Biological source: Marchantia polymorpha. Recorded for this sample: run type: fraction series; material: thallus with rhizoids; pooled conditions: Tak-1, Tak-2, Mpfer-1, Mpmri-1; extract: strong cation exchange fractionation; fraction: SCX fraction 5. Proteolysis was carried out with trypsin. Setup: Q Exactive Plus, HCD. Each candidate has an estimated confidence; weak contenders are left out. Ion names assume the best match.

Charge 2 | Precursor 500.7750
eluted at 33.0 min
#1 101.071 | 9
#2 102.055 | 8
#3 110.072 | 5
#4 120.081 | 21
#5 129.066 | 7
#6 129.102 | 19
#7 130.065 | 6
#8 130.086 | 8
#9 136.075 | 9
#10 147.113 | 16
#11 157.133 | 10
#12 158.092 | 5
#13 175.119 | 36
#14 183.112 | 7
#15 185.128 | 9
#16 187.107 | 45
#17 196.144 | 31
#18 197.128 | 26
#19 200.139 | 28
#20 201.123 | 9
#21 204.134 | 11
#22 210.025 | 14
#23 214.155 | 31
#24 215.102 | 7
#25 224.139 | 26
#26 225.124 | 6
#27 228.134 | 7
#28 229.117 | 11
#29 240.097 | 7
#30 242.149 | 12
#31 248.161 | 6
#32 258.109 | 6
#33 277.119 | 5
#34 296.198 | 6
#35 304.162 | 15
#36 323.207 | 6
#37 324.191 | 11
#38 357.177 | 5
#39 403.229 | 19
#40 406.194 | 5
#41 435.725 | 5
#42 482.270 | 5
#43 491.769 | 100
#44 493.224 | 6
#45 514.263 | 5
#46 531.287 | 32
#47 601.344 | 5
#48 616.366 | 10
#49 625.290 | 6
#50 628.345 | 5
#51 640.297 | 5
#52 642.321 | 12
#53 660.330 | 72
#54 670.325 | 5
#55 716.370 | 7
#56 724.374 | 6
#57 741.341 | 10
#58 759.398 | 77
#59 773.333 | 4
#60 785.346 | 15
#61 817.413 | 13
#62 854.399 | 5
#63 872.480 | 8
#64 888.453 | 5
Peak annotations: [(175.119, "y1"), (304.162, "y2"), (403.229, "y3"), (531.287, "y4"), (660.330, "y5"), (759.398, "y6"), (872.480, "y7"), (242.149, "b2"), (158.092, "y1-NH3"), (514.263, "y4-NH3"), (642.321, "y5-H2O"), (224.139, "b2-H2O"), (225.124, "b2-NH3"), (323.207, "b3-H2O"), (324.191, "b3-NH3"), (101.071, "a1"), (214.155, "a2"), (491.769, "p-H2O²⁺"), (200.139, "int QV-CO"), (201.123, "int VE-CO"), (228.134, "int QV"), (229.117, "int VE"), (240.097, "int EQ-H2O"), (258.109, "int EQ"), (357.177, "int VEQ"), (102.055, "immonium E")]
Putative peptide: QLVEQVER (near certain, 99%)
PTMs: none | Precursor mass error: +0.5 ppm | Backbone bonds with an ion: 7 of 7 | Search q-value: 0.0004 | Taxon: Marchantia polymorpha | Measured neutral mass: 999.535 Da | Order not fixed by the main ion series: none
Apparently also in the isolation window: LATDLANQR (2+), giving b2 185.128, y5 601.344, y6 716.370, y7 817.413, y8 888.453